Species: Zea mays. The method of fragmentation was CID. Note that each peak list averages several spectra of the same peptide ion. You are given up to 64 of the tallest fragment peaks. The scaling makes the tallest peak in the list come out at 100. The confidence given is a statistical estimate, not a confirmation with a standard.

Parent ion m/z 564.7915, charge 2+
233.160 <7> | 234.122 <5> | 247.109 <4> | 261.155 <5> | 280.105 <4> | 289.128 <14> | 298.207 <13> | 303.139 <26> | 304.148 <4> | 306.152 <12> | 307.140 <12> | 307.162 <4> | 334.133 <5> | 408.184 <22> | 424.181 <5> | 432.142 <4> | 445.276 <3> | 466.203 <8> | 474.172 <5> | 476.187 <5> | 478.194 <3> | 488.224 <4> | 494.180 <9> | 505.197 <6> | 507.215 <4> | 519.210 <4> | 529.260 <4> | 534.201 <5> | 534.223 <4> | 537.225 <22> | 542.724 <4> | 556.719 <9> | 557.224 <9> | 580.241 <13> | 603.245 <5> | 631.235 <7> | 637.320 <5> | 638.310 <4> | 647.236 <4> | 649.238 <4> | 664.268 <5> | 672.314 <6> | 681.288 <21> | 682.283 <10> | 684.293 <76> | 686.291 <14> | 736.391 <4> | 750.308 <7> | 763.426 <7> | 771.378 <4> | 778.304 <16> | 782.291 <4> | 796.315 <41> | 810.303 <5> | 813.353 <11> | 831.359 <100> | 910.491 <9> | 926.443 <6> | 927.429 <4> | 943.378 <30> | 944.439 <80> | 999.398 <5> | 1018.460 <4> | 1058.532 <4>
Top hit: AILFFETC[Carbamidomethyl]K
Confidence: 99%
Modified residues: carbamidomethylation on C8
Chemical formula: C53H81N11O14S
Explained intensity: 51%
Order taken from the database: C8-K9
Assignments:
831.359,y6
944.439,y7
684.293,y5
408.184,y3
537.225,y4
289.128,y2-H2O
298.207,b3
307.140,y2
813.353,y6-H2O
233.160,int(LF-CO)
926.443,y7-H2O
334.133,y5-NH3^2
424.181,int(FFE)
261.155,int(LF)
519.210,y4-H2O
927.429,y7-NH3
529.260,y8^2
445.276,b4